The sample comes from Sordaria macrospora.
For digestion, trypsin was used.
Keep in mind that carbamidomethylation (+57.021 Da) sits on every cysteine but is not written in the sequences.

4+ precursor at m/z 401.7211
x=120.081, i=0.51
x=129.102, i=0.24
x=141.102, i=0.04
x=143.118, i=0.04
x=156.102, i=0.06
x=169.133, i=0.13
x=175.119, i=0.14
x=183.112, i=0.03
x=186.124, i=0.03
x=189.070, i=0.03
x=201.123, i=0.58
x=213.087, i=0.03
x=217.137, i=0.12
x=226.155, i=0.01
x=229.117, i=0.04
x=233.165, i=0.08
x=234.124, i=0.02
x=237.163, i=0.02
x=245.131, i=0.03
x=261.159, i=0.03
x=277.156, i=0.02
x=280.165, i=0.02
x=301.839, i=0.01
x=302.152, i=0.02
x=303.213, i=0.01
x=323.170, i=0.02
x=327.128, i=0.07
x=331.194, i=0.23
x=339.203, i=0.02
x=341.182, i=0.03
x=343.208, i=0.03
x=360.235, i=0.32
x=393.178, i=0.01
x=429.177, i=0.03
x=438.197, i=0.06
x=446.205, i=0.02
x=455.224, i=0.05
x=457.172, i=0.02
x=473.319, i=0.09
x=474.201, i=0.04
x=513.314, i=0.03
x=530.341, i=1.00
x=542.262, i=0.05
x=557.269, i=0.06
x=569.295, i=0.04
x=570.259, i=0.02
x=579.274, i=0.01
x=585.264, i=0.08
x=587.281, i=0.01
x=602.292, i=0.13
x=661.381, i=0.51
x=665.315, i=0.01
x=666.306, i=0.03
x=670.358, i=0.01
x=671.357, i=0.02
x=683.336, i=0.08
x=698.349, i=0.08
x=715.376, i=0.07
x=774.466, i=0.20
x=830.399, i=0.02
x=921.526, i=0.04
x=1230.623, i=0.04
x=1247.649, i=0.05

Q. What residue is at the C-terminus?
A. Arginine, written R.

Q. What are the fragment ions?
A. [(175.119, "y1 +R"), (303.213, "y2 +K"), (360.235, "y3 +G"), (473.319, "y4 +I"), (237.163, "y4^2"), (530.341, "y5 +G"), (661.381, "y6 +M"), (331.194, "y6^2"), (774.466, "y7 +L"), (921.526, "y8 +F"), (1247.649, "y11 +PDN"), (229.117, "b2 +DI"), (569.295, "b5 +KPD"), (683.336, "b6 +N"), (830.399, "b7 +F"), (715.376, "b13^2"), (343.208, "y3-17"), (513.314, "y5-17"), (1230.623, "y11-17"), (339.203, "b3-18"), (665.315, "b6-18"), (666.306, "b6-17"), (557.269, "b10-18^2"), (201.123, "a2"), (186.124, "internal GK"), (189.070, "internal MG"), (213.087, "internal PD"), (217.137, "internal LM-28"), (226.155, "internal KP"), (233.165, "internal FL-28"), (245.131, "internal LM"), (261.159, "internal FL"), (302.152, "internal LMG"), (327.128, "internal PDN"), (341.182, "internal KPD"), (455.224, "internal KPDN"), (587.281, "internal PDNFL"), (120.081, "imm F")]

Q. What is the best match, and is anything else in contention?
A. {"DIKPDNFLMGIGKR": "99%"}

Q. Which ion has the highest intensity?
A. The ion observed at m/z 530.341 is y5. It represents the last 5 residues (GIGKR), charge 1+.

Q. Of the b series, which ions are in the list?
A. b2, b5, b6, b7 and b13.